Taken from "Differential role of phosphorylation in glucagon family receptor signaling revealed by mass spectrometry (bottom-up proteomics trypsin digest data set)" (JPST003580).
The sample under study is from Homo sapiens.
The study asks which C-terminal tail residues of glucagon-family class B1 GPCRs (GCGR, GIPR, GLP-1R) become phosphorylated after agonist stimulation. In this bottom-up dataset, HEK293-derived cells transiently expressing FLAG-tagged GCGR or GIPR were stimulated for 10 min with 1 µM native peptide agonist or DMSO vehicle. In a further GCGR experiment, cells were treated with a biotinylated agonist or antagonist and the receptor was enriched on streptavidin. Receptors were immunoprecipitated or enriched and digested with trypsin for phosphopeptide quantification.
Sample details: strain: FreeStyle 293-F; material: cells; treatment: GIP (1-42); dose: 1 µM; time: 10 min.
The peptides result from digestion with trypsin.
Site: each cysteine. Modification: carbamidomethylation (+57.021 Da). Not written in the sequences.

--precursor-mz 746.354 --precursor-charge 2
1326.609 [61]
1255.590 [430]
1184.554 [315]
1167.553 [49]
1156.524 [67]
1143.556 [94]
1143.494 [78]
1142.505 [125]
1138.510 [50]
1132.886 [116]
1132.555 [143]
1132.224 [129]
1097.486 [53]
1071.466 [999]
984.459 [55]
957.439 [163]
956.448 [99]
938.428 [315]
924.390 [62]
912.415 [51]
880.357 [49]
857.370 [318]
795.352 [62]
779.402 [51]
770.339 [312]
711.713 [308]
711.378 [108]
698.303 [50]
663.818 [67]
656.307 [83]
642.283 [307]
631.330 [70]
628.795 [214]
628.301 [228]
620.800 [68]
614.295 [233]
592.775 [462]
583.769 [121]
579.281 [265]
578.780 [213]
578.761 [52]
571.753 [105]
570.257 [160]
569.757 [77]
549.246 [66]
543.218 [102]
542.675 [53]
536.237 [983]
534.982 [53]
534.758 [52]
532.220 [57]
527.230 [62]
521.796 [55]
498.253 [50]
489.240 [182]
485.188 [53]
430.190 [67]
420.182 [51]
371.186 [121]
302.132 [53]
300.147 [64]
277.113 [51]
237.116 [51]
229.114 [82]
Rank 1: FEEHVQSVDIAAF (99%)
Modifications: none
Molecular formula: C68H98N16O22
Matched intensity: 55%
Bonds covered: 10 of 12
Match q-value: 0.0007
Protein match: Elongation factor 1-delta (EEF1D, P29692)
Residues: 266-278
Taxon: Homo sapiens
Precursor neutral mass: 1490.693 Da
Peptide ends: one end was not made by the enzyme
Stretches of unproven order: F1-E2, E3-H4
Peak identities:
1326.609 [61] [b12]
1255.590 [430] [b11]
1184.554 [315] [b10]
1167.553 [49] [?]
1156.524 [67] [?]
1143.556 [94] [?]
1143.494 [78] [?]
1142.505 [125] [?]
1138.510 [50] [?]
1132.886 [116] [?]
1132.555 [143] [?]
1132.224 [129] [?]
1097.486 [53] [?]
1071.466 [999] [b9]
984.459 [55] [?]
957.439 [163] [?]
956.448 [99] [b8]
938.428 [315] [b8-18]
924.390 [62] [?]
912.415 [51] [?]
880.357 [49] [?]
857.370 [318] [b7]
795.352 [62] [?]
779.402 [51] [?]
770.339 [312] [b6]
711.713 [308] [?]
711.378 [108] [?]
698.303 [50] [?]
663.818 [67] [b12^2+]
656.307 [83] [?]
642.283 [307] [b5]
631.330 [70] [?]
628.795 [214] [?]
628.301 [228] [b11^2+]
620.800 [68] [?]
614.295 [233] [?]
592.775 [462] [b10^2+]
583.769 [121] [b10-18^2+]
579.281 [265] [?]
578.780 [213] [?]
578.761 [52] [?]
571.753 [105] [?]
570.257 [160] [?]
569.757 [77] [?]
549.246 [66] [?]
543.218 [102] [b4]
542.675 [53] [?]
536.237 [983] [b9^2+]
534.982 [53] [?]
534.758 [52] [?]
532.220 [57] [?]
527.230 [62] [b9-18^2+]
521.796 [55] [?]
498.253 [50] [?]
489.240 [182] [?]
485.188 [53] [?]
430.190 [67] [int QSVD]
420.182 [51] [b7-18^2+]
371.186 [121] [?]
302.132 [53] [int SVD]
300.147 [64] [?]
277.113 [51] [b2]
237.116 [51] [?]
229.114 [82] [?]